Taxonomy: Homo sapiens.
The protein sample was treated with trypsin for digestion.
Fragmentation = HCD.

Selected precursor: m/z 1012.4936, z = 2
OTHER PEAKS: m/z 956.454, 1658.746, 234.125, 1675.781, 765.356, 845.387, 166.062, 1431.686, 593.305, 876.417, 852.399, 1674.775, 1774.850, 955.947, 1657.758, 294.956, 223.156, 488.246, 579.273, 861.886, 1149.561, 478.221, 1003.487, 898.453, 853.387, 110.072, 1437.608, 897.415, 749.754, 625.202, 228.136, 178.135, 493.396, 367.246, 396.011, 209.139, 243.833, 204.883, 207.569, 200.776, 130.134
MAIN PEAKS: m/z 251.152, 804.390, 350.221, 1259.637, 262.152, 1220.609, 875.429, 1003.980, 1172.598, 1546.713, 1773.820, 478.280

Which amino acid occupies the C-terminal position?
Residue: arginine (R).

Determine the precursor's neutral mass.
First m/z − 1.00728, then × 2: 2022.973 Da.

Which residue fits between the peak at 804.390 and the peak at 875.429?
Here the gap is 71.039, a match for alanine (A) with its residue mass of 71.037.

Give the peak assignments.
| m/z | ion |
|---|---|
| 262.152 | y2 |
| 478.221 | y4 |
| 579.273 | y5 |
| 804.390 | y7 |
| 875.429 | y8 |
| 1172.598 | y11 |
| 1259.637 | y12 |
| 1431.686 | y14 |
| 1546.713 | y15 |
| 1674.775 | y16 |
| 1773.820 | y17 |
| 955.947 | y18^2 |
| 251.152 | b2 |
| 350.221 | b3 |
| 478.280 | b4 |
| 593.305 | b5 |
| 765.356 | b7 |
| 852.399 | b8 |
| 1149.561 | b11 |
| 1220.609 | b12 |
| 1657.758 | y16-NH3 |
| 223.156 | a2 |
| 1003.487 | p-H2O^2 |
| 1003.980 | p-NH3^2 |
| 228.136 | internal-VQ |
| 110.072 | H immonium |
| 956.454 | y18^2 iso1 |
| 1675.781 | y16 iso1 |

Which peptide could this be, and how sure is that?
LHVQN(+0.98)GDSPSLAPQTTDSR
Confidence: 99%

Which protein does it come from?
Probable G-protein coupled receptor 156 (GPR156, Q8NFN8), residues 635 to 653.

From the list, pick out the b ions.
b2, b3, b4, b5, b7, b8, b11 and b12.

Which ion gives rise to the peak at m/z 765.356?
The signal at m/z 765.356 corresponds to b7, namely the first 7 residues (LHVQNGD), charge 1+.

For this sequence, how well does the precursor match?
The calculated m/z comes out at 1012.4876, for an error of +5.9 ppm.